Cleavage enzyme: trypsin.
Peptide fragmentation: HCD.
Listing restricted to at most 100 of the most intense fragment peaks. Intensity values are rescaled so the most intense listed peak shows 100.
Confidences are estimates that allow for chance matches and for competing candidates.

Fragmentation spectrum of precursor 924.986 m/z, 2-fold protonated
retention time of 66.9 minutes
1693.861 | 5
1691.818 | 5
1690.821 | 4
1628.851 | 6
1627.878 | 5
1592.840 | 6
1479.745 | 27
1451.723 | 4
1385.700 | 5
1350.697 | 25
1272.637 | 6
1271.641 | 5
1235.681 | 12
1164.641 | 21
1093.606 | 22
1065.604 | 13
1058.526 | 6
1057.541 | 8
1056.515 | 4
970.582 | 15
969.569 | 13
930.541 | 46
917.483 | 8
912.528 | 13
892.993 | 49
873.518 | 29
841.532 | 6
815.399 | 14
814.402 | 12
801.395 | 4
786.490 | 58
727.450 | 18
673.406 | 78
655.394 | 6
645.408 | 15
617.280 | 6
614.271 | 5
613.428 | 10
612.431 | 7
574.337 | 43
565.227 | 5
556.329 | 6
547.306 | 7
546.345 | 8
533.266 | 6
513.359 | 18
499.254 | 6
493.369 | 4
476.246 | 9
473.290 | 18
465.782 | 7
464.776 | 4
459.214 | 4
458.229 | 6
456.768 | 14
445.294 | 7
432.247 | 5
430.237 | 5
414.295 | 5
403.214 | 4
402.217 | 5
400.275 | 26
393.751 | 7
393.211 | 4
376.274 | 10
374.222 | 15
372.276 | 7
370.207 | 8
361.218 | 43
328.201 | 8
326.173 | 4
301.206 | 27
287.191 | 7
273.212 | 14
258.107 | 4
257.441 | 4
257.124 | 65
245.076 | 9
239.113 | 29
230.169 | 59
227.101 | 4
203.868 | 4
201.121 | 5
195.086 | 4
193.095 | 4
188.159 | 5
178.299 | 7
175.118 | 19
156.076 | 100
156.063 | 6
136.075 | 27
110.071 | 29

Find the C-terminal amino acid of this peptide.
Histidine [H].

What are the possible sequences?
(tmt)-GSVTVLSGYAADEITH [0.90]

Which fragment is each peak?
- 110.071: imm H
- 136.075: imm Y
- 156.076: y1
- 201.121: int VT
- 230.169: cleaved tag
- 239.113: y2-H2O
- 245.076: int DE
- 257.124: y2
- 258.107: int AAD
- 287.191: b1
- 370.207: y3
- 374.222: b2
- 445.294: a3
- 473.290: b3
- 499.254: y4
- 546.345: a4
- 556.329: b4-H2O
- 574.337: b4
- 614.271: y5
- 645.408: a5
- 655.394: b5-H2O
- 673.406: b5
- 786.490: b6
- 873.518: b7
- 912.528: b8-H2O
- 930.541: b8
- 1065.604: a9
- 1093.606: b9
- 1164.641: b10
- 1235.681: b11
- 1350.697: b12
- 1479.745: b13
- 1592.840: b14